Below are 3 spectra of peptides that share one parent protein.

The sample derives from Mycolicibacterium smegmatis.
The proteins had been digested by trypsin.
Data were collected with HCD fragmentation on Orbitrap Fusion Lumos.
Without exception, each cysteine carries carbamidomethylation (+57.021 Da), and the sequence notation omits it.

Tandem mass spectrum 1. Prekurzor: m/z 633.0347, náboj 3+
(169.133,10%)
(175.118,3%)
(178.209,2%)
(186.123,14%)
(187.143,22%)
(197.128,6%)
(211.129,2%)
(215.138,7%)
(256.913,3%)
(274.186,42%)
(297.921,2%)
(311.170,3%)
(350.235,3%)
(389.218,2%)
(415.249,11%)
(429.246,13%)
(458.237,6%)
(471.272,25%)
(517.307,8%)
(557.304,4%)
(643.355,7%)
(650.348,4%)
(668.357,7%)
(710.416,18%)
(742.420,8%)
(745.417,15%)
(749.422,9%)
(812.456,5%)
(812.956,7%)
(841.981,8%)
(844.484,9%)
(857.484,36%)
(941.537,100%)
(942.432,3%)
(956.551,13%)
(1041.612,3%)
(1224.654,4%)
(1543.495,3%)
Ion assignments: {"y1+": 175.118, "y2+": 274.186, "y4+": 517.307, "y6+": 745.417, "y7+": 844.484, "y8+": 941.537, "y8++": 471.272, "y13++": 749.422, "y15++": 841.981, "b2+": 215.138, "b7+": 710.416, "b8+": 857.484, "b8++": 429.246, "b9+": 956.551, "b15++": 812.456, "b2-H2O+": 197.128, "a2+": 187.143, "internal-GK": 186.123, "internal-PVN": 311.170, "internal-PVNF": 458.237, "internal-PVNFV": 557.304, "internal-PVIDKD": 668.357, "b15++ 13C": 812.956}
Best hit: TLGKPVNFVPVIDKDVR
Posterior probability: 99%

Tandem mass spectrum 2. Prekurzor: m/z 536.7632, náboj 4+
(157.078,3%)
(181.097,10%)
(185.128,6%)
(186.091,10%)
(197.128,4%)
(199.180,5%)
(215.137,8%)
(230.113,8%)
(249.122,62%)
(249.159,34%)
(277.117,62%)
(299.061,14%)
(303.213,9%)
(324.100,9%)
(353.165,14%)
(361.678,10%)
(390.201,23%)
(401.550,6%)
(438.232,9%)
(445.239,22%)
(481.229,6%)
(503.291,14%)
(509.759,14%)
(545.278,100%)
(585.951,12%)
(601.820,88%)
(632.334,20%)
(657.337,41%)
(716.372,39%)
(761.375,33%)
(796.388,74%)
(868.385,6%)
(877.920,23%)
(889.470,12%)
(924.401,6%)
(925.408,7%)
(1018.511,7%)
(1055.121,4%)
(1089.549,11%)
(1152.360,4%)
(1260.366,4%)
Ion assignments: {"y2+": 303.213, "y4+": 503.291, "y5+": 632.334, "y6+": 761.375, "y7+": 889.470, "y7++": 445.239, "y8+": 1018.511, "y8++": 509.759, "y9+": 1089.549, "y9++": 545.278, "y10++": 601.820, "y10+++": 401.550, "y12++": 716.372, "y13++": 796.388, "y14++": 877.920, "b2+": 277.117, "b3+": 390.201, "y11-NH3++": 657.337, "a2+": 249.122, "internal-IA": 185.128, "internal-TQ": 230.113, "internal-YC": 324.100}
Best hit: FELYCTQIAEKEEAERK
Posterior probability: 99%

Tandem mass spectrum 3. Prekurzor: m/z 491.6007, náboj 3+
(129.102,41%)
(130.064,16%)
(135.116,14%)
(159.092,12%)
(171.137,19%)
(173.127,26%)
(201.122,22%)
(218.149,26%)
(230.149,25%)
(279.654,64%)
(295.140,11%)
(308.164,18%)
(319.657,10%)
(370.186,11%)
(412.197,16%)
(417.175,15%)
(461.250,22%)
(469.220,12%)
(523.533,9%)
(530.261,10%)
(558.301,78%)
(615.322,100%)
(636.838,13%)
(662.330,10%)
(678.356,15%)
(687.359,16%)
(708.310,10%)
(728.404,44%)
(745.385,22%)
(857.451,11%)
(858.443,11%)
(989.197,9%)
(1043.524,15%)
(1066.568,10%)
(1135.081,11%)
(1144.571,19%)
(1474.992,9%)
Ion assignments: {"y2+": 218.149, "y4+": 461.250, "y5+": 558.301, "y5++": 279.654, "y6+": 615.322, "y6++": 308.164, "y7+": 728.404, "y8+": 857.451, "y9+": 1043.524, "y10+": 1144.571, "y11++": 636.838, "y12++": 687.359, "b2+": 201.122, "b6+": 745.385, "y1-H2O+": 129.102, "y12-H2O++": 678.356, "a2+": 173.127, "internal-TK": 230.149, "internal-PGWA": 412.197, "internal-TWE": 417.175, "internal-TWEL": 530.261, "imm(W)": 159.092}
Best hit: VTKTWELGPGWAK
Posterior probability: 99%

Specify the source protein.
Fatty acid synthase (MSMEI_4637, I7GCU8).